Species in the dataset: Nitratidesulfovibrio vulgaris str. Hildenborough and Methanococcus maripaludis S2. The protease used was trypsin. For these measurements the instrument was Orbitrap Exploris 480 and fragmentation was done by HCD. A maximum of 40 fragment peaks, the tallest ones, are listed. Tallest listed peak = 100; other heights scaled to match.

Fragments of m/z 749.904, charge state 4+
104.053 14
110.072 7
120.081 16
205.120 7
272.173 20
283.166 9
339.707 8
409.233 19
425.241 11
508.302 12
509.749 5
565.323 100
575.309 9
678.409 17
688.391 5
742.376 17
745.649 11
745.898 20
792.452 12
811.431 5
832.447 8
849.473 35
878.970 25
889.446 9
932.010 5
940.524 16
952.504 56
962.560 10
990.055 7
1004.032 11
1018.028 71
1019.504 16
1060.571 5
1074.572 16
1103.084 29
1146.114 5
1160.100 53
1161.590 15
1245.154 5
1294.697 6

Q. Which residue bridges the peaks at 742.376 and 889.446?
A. The separation is 147.070, consistent with phenylalanine (F) at residue mass 147.068.

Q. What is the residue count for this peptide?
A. 26 residues.

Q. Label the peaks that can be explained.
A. y2 +PR = 272.173, y3 +H = 409.233, y3^2 = 205.120, y4 +V = 508.302, y5 +G = 565.323, y5^2 = 283.166, y6 +I = 678.409, y6^2 = 339.707, y7 +N = 792.452, y8 +G = 849.473, y8^2 = 425.241, y9 +L = 962.560, y17^2 = 940.524, y18^2 +V = 990.055, b6 = 742.376, b7 +F = 889.446, b8^2 +E = 509.749, b15^2 = 878.970, b16^2 +F = 952.504, b17^2 +M = 1018.028, b18^2 +L = 1074.572, b19^2 +G = 1103.084, b20^2 +N = 1160.100, b21^3 +I = 811.431, b22^2 +G = 1245.154, b23^2 +V = 1294.697, y8-NH3 = 832.447, y17-NH3^2 = 932.010, prec-NH3^4 = 745.649, immonium M = 104.053, immonium H = 110.072, immonium F = 120.081, prec-NH3^4 isotope = 745.898

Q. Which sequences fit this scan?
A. LREVEDFEVGLLRAEFMLGNIGVHPR - firm, 99%

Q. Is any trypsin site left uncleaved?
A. Yes: after R2 and R13 (2 in all).

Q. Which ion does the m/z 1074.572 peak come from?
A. m/z 1074.572 is due to b18^2, that is, the first 18 residues (LREVEDFEVGLLRAEFML), charge 2+.

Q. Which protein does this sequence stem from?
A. Phosphoenolpyruvate synthase (DVU_1833, Q72B07, Nitratidesulfovibrio vulgaris), residues 608 to 633.